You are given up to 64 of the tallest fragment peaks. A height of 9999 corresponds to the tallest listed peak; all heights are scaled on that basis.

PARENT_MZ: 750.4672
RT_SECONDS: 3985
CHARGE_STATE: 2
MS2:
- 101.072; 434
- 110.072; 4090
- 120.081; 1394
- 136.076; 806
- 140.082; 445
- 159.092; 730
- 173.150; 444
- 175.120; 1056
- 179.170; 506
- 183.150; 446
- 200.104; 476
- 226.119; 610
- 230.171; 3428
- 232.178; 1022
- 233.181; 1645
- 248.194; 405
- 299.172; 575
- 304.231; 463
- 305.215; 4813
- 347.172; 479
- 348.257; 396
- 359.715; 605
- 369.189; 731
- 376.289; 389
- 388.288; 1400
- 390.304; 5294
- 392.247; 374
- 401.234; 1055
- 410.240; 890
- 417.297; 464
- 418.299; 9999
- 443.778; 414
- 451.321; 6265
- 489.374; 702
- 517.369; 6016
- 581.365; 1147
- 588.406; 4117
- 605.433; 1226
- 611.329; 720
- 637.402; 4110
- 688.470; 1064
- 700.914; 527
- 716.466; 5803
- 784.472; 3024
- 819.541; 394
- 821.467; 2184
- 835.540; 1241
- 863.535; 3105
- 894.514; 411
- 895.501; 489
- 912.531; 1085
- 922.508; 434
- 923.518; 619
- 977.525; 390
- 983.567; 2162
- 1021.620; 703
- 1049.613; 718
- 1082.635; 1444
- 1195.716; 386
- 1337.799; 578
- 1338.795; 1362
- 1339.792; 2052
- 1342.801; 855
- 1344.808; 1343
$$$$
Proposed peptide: (+304.21)-LVAQFWK(+304.21) (confidence 0.99)
Modifications: a TMTpro tag on the N-terminus and a TMTpro tag on K7
Formula: C61[13C]14H116N12[15N]4O15
Calculated monoisotopic mass: 1498.9157 Da
Intensity explained: 65%
Backbone bonds with an ion: 6 of 6
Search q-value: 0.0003
Precursor neutral mass: 1498.920 Da
Fragment ions:
418.299 → b1
451.321 → y1
517.369 → b2
716.466 → b4
390.304 → a1
305.215 → whole tag
588.406 → b3
637.402 → y2
863.535 → b5
784.472 → y3
983.567 → y5
1082.635 → y6
120.081 → imm. F
835.540 → a5
912.531 → y4
688.470 → a4
159.092 → imm. W
1049.613 → b6
1021.620 → a6
489.374 → a2
299.172 → internal-VAQ
895.501 → y4-NH3
347.172 → internal-AQF
200.104 → internal-AQ
101.072 → imm. Q
894.514 → y4-H2O

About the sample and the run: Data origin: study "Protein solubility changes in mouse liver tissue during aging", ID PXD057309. This sample is of Mus musculus origin. The sample: run type: fraction series; material: liver; fraction: 22. The enzyme used for digestion was trypsin. These are HCD spectra acquired on Orbitrap Exploris 480.